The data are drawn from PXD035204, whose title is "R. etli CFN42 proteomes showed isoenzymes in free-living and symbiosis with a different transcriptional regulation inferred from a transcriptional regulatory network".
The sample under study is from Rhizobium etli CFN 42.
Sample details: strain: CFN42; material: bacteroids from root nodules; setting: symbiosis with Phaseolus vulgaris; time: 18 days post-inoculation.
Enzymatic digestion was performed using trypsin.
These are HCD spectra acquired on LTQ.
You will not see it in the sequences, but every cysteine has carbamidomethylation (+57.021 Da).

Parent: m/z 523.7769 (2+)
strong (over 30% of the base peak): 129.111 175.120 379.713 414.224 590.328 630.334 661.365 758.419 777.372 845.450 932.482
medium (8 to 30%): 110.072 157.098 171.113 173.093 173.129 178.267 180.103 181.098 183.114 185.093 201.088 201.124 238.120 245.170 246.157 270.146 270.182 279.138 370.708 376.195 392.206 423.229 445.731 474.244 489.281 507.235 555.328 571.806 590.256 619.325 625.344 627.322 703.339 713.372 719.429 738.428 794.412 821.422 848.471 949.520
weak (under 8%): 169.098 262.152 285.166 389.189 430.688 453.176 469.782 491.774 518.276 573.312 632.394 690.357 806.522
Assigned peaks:
y6	630.334
y1	175.120
y7	777.372
b5	474.244
b2	157.098
y7-CH4SO	713.372
b3	270.182
y8++	445.731
prec-CH4SO++	491.774
b6	573.312
y7++	389.189
Likeliest peptide: GVIM(+15.99)GVANNR - very high
Monoisotopic mass: 1045.5339 Da; Mass error: +5.1 ppm; Cleavages seen: 6 of 9; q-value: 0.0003; Source protein: Enoyl-[acyl-carrier-protein] reductase [NADH] (fabI2, Q2KBN7); Species: Rhizobium etli; Measured neutral mass: 1045.539 Da; Order not fixed by the main ion series: G1-V2, A7-N9
Likely co-fragmented peptide: LSSPATLNSR/2 at m/z 523.29, with b2 201.124, y2 262.152, y3 376.195, y4 489.281, y5 590.328, y6 661.365, y7 758.419, y8 845.450, y9 932.482